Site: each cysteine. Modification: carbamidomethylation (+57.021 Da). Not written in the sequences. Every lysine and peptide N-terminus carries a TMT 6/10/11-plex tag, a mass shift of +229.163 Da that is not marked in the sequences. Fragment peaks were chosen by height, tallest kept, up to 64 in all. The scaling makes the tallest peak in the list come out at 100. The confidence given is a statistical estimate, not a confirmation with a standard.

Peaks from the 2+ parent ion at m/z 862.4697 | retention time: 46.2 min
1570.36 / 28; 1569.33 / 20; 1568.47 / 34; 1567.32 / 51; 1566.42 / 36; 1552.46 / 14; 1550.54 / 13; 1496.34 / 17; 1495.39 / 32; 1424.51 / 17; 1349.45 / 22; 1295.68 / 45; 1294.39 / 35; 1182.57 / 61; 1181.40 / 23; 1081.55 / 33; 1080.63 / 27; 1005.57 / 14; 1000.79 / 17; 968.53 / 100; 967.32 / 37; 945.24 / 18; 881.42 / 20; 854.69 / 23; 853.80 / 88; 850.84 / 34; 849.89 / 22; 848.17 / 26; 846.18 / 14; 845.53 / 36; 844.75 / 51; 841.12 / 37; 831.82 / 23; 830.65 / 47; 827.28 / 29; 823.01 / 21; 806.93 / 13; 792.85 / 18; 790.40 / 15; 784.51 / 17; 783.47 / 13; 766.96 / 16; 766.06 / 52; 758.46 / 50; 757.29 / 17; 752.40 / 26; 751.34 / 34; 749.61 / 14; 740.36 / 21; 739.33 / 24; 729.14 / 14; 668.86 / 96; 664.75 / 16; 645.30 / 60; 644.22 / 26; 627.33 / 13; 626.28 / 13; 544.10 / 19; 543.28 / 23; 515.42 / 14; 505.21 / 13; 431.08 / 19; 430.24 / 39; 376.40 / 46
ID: AELTISESCQK
Est. probability: 99%
Not ruled out: -
Mods: only the fixed ones; Formula: C67[13C]8H128N16[15N]2O25S; Monoisotopic mass: 1722.9228 Da; Mass error: +1.2 ppm; Share of listed intensity explained: 23%; Cleavages seen: 6 of 10; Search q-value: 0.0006; Source protein: Transmembrane protein 132E (Tmem132e, Q6IEE6); Position in protein: 787-797; Species: Mus musculus; Residues the ladder does not order: A1-E2, S6-E7, S8-Q10
Explained peaks:
376.40 → y1+
751.34 → y4+
967.32 → y6+
1080.63 → y7+
1181.40 → y8+
1294.39 → y9+
430.24 → b2+
543.28 → b3+
644.22 → b4+
757.29 → b5+
626.28 → b4-H2O+
739.33 → b5-H2O+
515.42 → a3+
853.80 → precursor-H2O++

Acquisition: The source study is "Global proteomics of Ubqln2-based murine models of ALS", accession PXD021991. Organisms in this study: Homo sapiens and Mus musculus. Experimental condition: material: hippocampus; tmt channels: Ubqln2 knockout and wild type littermates mixed; method: TMT10-plex SPS-MS3, Orbitrap Fusion; fraction: 2. Digestion: trypsin. MS2 fragmentation method: CID. Low-resolution MS/MS; allow 0.5 m/z on fragment masses.